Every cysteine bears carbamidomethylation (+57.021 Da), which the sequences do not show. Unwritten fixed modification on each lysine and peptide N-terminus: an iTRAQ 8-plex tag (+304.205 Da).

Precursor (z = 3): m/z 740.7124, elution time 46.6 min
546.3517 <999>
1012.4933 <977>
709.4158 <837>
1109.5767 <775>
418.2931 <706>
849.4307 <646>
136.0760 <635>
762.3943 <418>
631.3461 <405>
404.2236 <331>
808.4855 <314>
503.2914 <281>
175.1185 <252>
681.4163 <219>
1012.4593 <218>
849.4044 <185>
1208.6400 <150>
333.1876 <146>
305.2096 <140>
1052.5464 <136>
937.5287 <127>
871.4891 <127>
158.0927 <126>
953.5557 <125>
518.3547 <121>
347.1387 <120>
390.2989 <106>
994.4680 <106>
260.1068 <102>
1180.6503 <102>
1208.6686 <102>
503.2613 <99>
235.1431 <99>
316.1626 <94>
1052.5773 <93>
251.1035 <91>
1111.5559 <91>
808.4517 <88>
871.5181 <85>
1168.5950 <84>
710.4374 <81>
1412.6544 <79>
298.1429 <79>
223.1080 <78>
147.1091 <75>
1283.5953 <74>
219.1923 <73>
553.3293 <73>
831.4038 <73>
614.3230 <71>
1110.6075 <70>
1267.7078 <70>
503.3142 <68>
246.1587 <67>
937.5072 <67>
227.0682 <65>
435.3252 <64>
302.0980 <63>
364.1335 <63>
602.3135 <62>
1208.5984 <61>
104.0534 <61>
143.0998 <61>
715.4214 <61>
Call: LQYVEDGVYSMQVASAR
Probability: 99%
Could also be: none found
Formula: C90[13C]7H154N25[15N]O31S | Precursor error: -2.0 ppm | Backbone bonds with an ion: 16 of 16 | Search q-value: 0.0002 | Observed mass: 2219.115 Da | Order taken from the database: none
Matched peaks:
104.0534	imm M
136.0760	imm Y
158.0927	y1-NH3
175.1185	y1
223.1080	internal-YS-CO
246.1587	y2
251.1035	internal-YS
260.1068	internal-MQ
302.0980	internal-EDG
305.2096	whole tag
316.1626	y3-NH3
333.1876	y3
347.1387	internal-SMQ
390.2989	a1
404.2236	y4
418.2931	b1
503.2914	y5
518.3547	a2
546.3517	b2
614.3230	y6-NH3
631.3461	y6
681.4163	a3
709.4158	b3
762.3943	y7
808.4855	b4
831.4038	y8-H2O
849.4307	y8
937.5287	b5
994.4680	y9-H2O
1012.4933	y9
1052.5464	b6
1109.5767	b7
1111.5559	y10
1168.5950	y11
1180.6503	a8
1208.6400	b8
1283.5953	y12
1412.6544	y13

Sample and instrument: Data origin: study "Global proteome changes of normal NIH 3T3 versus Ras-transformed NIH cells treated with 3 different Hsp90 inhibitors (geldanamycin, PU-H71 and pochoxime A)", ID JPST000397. Organism(s): Mus musculus. Sample conditions: material: cultured fibroblast cells; time: 24 h treatment; medium: DMEM with 10% fetal bovine serum; mixed in run: normal NIH-3T3 and Ras-transformed NIH-3T3 cells treated with vehicle (DMSO), geldanamycin, PU-H71 or pochoxime A. Protein digestion was performed with trypsin. Mass spectrometer: TripleTOF 5600.